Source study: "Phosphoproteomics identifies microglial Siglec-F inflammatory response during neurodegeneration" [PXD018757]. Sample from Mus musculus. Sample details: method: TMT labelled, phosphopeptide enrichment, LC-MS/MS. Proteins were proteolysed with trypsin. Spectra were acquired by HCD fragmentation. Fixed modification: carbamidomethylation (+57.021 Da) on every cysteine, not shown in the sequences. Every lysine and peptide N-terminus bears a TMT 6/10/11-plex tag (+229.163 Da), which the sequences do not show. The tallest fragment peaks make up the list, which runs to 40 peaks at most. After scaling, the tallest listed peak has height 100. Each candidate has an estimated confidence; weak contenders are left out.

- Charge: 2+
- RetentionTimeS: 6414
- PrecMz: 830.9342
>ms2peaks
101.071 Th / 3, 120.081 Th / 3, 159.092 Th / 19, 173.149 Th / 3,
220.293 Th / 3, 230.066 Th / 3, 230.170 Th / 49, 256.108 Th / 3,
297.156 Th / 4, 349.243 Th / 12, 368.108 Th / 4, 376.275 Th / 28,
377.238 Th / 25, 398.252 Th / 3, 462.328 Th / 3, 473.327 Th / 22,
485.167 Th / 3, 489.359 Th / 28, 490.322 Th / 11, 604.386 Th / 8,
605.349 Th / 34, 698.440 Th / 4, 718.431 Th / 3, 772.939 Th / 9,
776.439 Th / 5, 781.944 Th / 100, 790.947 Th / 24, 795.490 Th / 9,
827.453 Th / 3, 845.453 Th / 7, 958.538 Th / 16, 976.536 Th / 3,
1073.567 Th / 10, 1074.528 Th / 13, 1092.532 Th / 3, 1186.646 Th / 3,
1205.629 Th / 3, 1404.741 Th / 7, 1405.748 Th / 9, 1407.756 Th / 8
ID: FIDLS[+79.9663]GDDIK
Probability correct: 0.99
Other possibilities: none
PTMs: phosphorylation on S5
Precursor mass error: +0.7 ppm
Share of listed intensity explained: 70%
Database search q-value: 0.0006
Precursor neutral mass: 1659.854 Da
Peak assignments: 120.08 = imm. F, 230.17 = intact tag, 349.24 = a1, 376.28 = y1, 377.24 = b1, 462.33 = a2, 489.36 = y2, 490.32 = b2, 604.39 = y3, 605.35 = b3, 718.43 = b4, 776.44 = y5, 781.94 = prec-H3PO4++, 845.45 = y6-H3PO4, 958.54 = y7-H3PO4, 1073.57 = y8-H3PO4, 1074.53 = b8-H3PO4, 1186.65 = y9-H3PO4